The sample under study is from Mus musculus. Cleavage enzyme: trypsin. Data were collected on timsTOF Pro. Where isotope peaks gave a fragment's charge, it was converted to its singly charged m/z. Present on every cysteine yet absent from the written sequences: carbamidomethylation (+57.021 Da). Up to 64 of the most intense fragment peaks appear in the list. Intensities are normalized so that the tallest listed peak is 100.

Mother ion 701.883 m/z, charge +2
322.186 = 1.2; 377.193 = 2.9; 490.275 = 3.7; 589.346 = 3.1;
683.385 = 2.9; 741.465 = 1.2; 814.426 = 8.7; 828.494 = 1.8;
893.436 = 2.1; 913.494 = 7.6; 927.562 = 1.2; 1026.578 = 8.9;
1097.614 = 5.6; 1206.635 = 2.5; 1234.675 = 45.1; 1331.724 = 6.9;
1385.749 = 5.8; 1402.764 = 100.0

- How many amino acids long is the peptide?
  Length: 12 residues.

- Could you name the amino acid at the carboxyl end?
  Arginine, i.e. R.

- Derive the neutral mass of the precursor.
  1401.751 Da, found by subtracting 1.00728 from the m/z and multiplying the difference by 2.

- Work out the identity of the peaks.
  - 322.186: y2
- 377.193: b4
- 490.275: b5
- 589.346: b6
- 683.385: y5
- 814.426: y6
- 913.494: y7
- 1026.578: y8
- 1097.614: y9
- 1234.675: y10
- 1331.724: y11
- 1402.764: precursor

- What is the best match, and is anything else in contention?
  {"APHALVMTFLFR": "confident, 99%"}

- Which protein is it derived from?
  Peroxisomal membrane protein 4 (Pxmp4, Q9JJW0), residues 45 to 56.